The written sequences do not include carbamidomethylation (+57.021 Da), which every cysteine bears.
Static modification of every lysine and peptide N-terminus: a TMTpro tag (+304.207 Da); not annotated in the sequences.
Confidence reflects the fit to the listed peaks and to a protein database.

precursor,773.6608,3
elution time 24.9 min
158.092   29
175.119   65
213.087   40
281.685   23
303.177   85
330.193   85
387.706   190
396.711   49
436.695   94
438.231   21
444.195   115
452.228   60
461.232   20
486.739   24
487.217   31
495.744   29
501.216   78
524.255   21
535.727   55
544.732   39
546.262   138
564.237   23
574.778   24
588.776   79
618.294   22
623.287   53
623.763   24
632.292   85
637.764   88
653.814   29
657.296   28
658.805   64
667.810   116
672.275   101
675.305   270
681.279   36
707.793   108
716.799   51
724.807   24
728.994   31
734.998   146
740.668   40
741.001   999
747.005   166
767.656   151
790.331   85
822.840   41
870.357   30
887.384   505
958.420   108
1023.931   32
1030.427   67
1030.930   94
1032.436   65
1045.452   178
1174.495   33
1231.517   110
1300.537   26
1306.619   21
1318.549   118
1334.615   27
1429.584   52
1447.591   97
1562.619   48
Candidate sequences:
* RES(+79.97)DESGESAPDEGGEGAR (very strong)
Formula: C81[13C]7H141N26[15N]2O43P
Calculated monoisotopic mass: 2317.9620 Da
Explained intensity: 82%
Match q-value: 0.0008
Protein: Autophagy-related protein 9A (ATG9A, Q7Z3C6)
Location: 733-751
Protein's organism: Homo sapiens
Measured neutral mass: 2317.961 Da
Order taken from the database: R1-S3, G14-E16, G17-A18
Fragment matches:
158.092 → y1-NH3+
175.119 → y1+
213.087 → int(PD)
303.177 → y3+
330.193 → b3-H3PO4++
387.706 → b4-H3PO4++
436.695 → b4++
444.195 → y9++
452.228 → b5-H3PO4++
495.744 → b6-H3PO4++
501.216 → b5++
524.255 → b7-H3PO4++
535.727 → b6-H2O++
544.732 → b6++
546.262 → y6+
564.237 → b7-H2O++
588.776 → b8-H3PO4++
632.292 → b9-H3PO4++
637.764 → b8++
657.296 → y7-H2O+
667.810 → b10-H3PO4++
672.275 → b9-H2O++
675.305 → y7+
681.279 → b9++
707.793 → b10-H2O++
716.799 → b10++
741.001 → precursor-H3PO4+++
767.656 → precursor-H2O+++
790.331 → y8+
822.840 → b12++
870.357 → y9-NH3+
887.384 → y9+
958.420 → y10+
1045.452 → y11+
1174.495 → y12+
1231.517 → y13+
1300.537 → y14-H2O+
1318.549 → y14+
1334.615 → b10-H3PO4+
1429.584 → y15-H2O+
1447.591 → y15+
1562.619 → y16+

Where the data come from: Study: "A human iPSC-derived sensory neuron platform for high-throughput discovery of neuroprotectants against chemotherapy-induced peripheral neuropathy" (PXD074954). The sample comes from Homo sapiens. The sample: run type: fraction series; extract: Fe-NTA phosphopeptide enrichment; fraction: 5. The protein sample was treated with trypsin for digestion. MS2 spectra: HCD, acquired on Orbitrap Ascend.